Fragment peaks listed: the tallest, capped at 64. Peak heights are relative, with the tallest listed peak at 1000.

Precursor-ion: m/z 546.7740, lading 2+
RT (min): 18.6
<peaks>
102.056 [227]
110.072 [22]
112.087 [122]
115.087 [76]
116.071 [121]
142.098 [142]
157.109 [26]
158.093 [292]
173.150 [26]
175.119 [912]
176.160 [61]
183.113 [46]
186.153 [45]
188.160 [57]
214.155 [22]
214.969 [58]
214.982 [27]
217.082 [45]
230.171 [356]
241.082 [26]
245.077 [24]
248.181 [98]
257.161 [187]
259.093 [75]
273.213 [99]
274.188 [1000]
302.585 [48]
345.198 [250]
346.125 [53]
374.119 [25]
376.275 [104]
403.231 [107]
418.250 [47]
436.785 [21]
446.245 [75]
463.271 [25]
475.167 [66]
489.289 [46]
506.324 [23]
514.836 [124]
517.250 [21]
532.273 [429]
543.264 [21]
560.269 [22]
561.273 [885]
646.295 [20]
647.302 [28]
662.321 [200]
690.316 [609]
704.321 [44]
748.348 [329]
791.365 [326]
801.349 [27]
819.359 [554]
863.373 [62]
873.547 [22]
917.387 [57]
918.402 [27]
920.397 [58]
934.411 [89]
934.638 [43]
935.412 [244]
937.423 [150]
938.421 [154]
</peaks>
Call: [TMT6plex]-DTDEEVR 99%
Calculated monoisotopic mass: 1091.5298 Da
Mass error: +3.4 ppm
Bonds covered: 6 of 6
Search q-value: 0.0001
Source protein: Ryanodine receptor 1 (Ryr1, E9PZQ0)
Position in protein: 3545-3551
Taxon: Mus musculus
Ions assigned:
y2+: 274.19
y1+: 175.12
b3+: 561.27
b4+: 690.32
b5+: 819.36
y4+: 532.27
tag ion: 230.17
y6+: 748.35
a5+: 791.37
y1-NH3+: 158.09
b1+: 345.20
E immonium: 102.06
a4+: 662.32
y2-NH3+: 257.16
R-NH3 immonium: 112.09
y3+: 403.23
b2+: 446.25
internal-EE: 259.09
internal-TDEE: 475.17
internal-TDE: 346.13
a2+: 418.25
internal-TD: 217.08
y5+: 647.30
b5-H2O+: 801.35
y1-H2O+: 157.11
internal-EE-H2O: 241.08
internal-DEE: 374.12
internal-DE: 245.08
b3-H2O+: 543.26

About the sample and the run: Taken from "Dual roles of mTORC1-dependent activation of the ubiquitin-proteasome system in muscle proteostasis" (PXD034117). Organism: Mus musculus. The proteins were cleaved with trypsin. Mass spectrometer: Q Exactive HF.